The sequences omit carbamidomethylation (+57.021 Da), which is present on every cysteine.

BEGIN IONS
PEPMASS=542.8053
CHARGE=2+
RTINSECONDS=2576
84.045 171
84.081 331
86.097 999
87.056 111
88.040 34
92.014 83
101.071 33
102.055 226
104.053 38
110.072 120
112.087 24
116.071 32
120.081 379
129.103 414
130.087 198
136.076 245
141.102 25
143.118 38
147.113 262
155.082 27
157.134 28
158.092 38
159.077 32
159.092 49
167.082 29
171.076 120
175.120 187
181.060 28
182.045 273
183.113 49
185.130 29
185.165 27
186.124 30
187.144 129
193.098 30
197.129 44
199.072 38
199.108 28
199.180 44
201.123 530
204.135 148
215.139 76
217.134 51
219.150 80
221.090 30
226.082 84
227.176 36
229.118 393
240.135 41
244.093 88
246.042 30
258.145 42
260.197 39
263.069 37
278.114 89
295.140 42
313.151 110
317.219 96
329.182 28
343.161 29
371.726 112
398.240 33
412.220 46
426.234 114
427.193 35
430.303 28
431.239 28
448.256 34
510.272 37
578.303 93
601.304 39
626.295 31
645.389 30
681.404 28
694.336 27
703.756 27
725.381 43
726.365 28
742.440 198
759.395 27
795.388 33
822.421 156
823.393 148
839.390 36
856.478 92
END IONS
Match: VENPTNILGK
P(correct): 99%
Modifications: none; Formula: C47H81N13O16; Monoisotopic mass: 1083.5924 Da; Intensity explained: 55%; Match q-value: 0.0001; Protein match: DNA-directed RNA polymerase subunit alpha (rpoA, G9FI81); Location: 11-20; Precursor neutral mass: 1083.596 Da; Order taken from the database: V1-E2, T5-N6
Annotation: imm(L/I) at 86.10; a2 at 201.12; y1-H2O at 129.10; b2 at 229.12; imm(K-NH3) at 84.08; y1 at 147.11; imm(E) at 102.06; y7 at 742.44; y1-NH3 at 130.09; imm(E-H2O) at 84.05; y2 at 204.14; internal PTNI at 426.23; y7^2 at 371.73; imm(N) at 87.06; internal NPT at 313.15; y3 at 317.22; y8 at 856.48; internal NPT-H2O at 295.14; internal NPTN at 427.19; internal NILG at 398.24; y2-H2O at 186.12; y6 at 645.39; b3 at 343.16; y4 at 430.30; internal TNI at 329.18

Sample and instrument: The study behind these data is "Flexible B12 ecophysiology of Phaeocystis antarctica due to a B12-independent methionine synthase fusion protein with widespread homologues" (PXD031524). Sample organism: Phaeocystis antarctica. Digest: trypsin. Measured on Q Exactive.